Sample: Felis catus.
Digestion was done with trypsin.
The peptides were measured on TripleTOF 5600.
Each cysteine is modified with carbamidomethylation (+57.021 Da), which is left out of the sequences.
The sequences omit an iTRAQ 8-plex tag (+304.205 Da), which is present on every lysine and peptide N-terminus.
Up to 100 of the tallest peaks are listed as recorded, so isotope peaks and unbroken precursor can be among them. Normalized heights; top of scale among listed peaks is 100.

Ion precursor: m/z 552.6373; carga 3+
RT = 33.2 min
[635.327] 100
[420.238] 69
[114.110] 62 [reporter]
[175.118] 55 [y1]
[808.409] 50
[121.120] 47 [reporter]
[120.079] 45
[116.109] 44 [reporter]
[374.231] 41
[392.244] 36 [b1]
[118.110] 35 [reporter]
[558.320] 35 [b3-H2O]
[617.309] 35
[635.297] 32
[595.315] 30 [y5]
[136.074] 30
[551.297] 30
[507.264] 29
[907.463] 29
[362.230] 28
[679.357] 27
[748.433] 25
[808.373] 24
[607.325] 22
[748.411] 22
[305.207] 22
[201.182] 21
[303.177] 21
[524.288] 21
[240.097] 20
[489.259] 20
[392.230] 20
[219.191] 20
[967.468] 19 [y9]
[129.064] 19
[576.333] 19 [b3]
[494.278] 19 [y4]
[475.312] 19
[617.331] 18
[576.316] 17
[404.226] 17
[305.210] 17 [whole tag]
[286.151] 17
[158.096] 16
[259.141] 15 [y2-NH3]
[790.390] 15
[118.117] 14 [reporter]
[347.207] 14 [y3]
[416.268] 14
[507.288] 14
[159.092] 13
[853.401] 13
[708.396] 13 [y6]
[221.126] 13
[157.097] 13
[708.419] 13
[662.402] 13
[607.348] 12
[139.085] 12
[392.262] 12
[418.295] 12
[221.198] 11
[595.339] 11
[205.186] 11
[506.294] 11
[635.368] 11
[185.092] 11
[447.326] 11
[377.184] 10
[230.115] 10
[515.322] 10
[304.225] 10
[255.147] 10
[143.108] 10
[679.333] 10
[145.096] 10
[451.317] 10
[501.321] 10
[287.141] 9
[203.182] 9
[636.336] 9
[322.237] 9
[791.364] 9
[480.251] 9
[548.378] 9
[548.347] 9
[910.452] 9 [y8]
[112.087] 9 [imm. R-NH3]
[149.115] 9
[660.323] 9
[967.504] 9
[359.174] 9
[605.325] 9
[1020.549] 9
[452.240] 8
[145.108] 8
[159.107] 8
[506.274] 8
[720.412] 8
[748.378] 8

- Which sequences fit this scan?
  SPSLGSDLTFATR
Reliability: 0.99